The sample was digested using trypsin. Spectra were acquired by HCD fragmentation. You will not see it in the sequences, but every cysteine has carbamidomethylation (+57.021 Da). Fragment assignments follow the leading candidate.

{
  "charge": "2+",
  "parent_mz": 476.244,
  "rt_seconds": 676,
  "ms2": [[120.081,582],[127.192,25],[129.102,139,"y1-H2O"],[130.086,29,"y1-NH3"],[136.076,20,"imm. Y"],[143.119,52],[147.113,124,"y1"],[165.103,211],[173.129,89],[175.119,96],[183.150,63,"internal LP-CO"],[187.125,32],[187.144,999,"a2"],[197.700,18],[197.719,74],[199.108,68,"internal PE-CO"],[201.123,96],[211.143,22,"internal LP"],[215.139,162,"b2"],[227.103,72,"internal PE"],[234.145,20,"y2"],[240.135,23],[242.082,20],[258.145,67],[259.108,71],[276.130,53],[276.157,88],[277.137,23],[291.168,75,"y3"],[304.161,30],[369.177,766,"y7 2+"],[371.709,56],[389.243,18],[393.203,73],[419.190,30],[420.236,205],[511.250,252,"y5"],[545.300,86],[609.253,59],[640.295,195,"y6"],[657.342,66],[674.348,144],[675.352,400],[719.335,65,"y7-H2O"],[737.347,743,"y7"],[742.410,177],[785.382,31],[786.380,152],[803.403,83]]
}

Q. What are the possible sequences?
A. TLPEGYGSK - 99%

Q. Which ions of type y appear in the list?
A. y1, y2, y3, y5, y6 and y7.

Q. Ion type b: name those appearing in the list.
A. b2.

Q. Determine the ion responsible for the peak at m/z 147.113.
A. The signal at m/z 147.113 is annotated y1: the last residue (K), charge 1+.